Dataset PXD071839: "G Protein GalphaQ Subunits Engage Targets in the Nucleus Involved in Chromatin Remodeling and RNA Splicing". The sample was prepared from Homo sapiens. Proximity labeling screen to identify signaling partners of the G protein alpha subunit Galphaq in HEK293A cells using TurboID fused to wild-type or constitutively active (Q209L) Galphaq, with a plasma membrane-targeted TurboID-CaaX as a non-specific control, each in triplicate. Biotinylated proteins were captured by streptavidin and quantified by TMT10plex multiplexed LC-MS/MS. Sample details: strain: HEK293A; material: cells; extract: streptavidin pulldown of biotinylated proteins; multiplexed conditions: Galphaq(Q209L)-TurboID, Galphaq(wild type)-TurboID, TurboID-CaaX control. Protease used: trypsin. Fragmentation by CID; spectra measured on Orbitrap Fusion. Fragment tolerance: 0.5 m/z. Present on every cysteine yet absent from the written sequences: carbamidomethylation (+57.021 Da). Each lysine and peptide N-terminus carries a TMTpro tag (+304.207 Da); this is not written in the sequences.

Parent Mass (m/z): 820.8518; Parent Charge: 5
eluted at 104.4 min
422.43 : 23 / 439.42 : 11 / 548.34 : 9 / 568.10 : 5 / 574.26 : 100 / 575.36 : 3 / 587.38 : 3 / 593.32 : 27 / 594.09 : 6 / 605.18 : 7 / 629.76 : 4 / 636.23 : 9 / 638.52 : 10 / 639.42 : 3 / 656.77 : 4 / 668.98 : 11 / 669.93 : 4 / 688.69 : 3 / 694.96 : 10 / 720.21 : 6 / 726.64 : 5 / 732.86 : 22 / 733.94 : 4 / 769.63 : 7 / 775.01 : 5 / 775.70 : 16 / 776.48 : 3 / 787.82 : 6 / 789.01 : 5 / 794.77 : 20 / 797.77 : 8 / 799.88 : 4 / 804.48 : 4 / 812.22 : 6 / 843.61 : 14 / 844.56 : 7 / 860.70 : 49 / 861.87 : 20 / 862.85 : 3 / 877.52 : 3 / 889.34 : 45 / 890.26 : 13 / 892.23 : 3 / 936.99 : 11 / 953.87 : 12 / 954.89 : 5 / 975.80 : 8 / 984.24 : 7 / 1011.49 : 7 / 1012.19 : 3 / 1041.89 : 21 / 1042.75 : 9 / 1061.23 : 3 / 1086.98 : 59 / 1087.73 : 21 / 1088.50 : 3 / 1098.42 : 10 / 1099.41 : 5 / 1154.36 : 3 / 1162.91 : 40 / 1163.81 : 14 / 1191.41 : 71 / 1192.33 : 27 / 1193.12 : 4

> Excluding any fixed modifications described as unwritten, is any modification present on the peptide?
No.

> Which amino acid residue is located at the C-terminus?
Residue: lysine (K).

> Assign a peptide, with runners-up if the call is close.
KEQTLQGAEEDEDLEGPPSYKPPTPK, probability 99%

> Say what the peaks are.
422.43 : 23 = y5^2 / 439.42 : 11 = unassigned / 548.34 : 9 = y2 / 568.10 : 5 = unassigned / 574.26 : 100 = unassigned / 575.36 : 3 = unassigned / 587.38 : 3 = unassigned / 593.32 : 27 = unassigned / 594.09 : 6 = unassigned / 605.18 : 7 = unassigned / 629.76 : 4 = unassigned / 636.23 : 9 = unassigned / 638.52 : 10 = y6^2 / 639.42 : 3 = unassigned / 656.77 : 4 = unassigned / 668.98 : 11 = b6^2 / 669.93 : 4 = unassigned / 688.69 : 3 = unassigned / 694.96 : 10 = unassigned / 720.21 : 6 = unassigned / 726.64 : 5 = unassigned / 732.86 : 22 = b8^2 / 733.94 : 4 = unassigned / 769.63 : 7 = unassigned / 775.01 : 5 = unassigned / 775.70 : 16 = unassigned / 776.48 : 3 = unassigned / 787.82 : 6 = unassigned / 789.01 : 5 = unassigned / 794.77 : 20 = unassigned / 797.77 : 8 = b9^2 / 799.88 : 4 = unassigned / 804.48 : 4 = unassigned / 812.22 : 6 = unassigned / 843.61 : 14 = y5 / 844.56 : 7 = y5+i / 860.70 : 49 = y10^2 / 861.87 : 20 = unassigned / 862.85 : 3 = unassigned / 877.52 : 3 = unassigned / 889.34 : 45 = y11^2 / 890.26 : 13 = unassigned / 892.23 : 3 = unassigned / 936.99 : 11 = unassigned / 953.87 : 12 = y12^2 / 954.89 : 5 = unassigned / 975.80 : 8 = unassigned / 984.24 : 7 = unassigned / 1011.49 : 7 = unassigned / 1012.19 : 3 = unassigned / 1041.89 : 21 = b13^2 / 1042.75 : 9 = unassigned / 1061.23 : 3 = unassigned / 1086.98 : 59 = b21^3 / 1087.73 : 21 = unassigned / 1088.50 : 3 = unassigned / 1098.42 : 10 = b14^2 / 1099.41 : 5 = unassigned / 1154.36 : 3 = unassigned / 1162.91 : 40 = b15^2 / 1163.81 : 14 = unassigned / 1191.41 : 71 = b16^2 / 1192.33 : 27 = unassigned / 1193.12 : 4 = unassigned

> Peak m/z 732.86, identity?
The ion b8^2 gives the peak at m/z 732.86; it corresponds to the first 8 residues (KEQTLQGA), charge 2+.

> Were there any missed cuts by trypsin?
1 left uncut: after K1.